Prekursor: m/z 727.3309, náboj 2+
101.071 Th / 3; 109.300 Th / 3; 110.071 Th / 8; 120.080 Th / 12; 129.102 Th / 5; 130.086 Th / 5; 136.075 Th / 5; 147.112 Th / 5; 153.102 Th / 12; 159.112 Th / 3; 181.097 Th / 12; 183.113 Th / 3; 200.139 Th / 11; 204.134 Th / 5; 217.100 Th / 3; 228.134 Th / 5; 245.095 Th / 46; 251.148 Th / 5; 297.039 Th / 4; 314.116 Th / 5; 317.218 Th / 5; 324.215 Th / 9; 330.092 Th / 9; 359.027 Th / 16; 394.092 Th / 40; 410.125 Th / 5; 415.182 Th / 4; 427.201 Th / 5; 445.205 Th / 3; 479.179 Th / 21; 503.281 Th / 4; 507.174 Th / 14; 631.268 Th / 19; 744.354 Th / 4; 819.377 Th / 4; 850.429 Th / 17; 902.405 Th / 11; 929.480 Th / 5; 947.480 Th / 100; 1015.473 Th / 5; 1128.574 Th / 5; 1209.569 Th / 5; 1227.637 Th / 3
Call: PM(+15.99)C(+45.99)IPPSYADLGK
Est. probability: 95%
PTMs: oxidation on M2 and methylthio (MMTS) blocking on C3 | Elemental formula: C63H100N14O19S3 | Monoisotopic mass: 1452.6451 Da | Protein: Non-selective voltage-gated ion channel VDAC2 (VDAC2, P45880) | Observed mass: 1452.647 Da
Ion assignments: y9 = 947.480; b2 = 245.095; b3 = 394.092; a4 = 479.179; internal PPSYAD = 631.268; y8 = 850.429; b4 = 507.174; b2-CH4SO = 181.097; b3-CH4SO = 330.092; y1 = 147.112; y1-H2O = 129.102; y2 = 204.134; y1-NH3 = 130.086; immonium Y = 136.075; y3 = 317.218; internal M(+15.99)C(+45.99)I = 410.125; y11 = 1209.569; y5 = 503.281; internal M(+15.99)C(+45.99) = 297.039; a2 = 217.100; internal PPSY = 445.205

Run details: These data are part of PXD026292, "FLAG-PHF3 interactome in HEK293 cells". The sample under study is from Homo sapiens. The sample: strain: HEK293T; material: cells (anti-FLAG immunoprecipitate); treatment: empty vector control; time: 48 h after transfection; extract: glycine eluate, trypsin digest. The digest was prepared with trypsin. The fragmentation method was HCD, and the measurements were made on Q Exactive.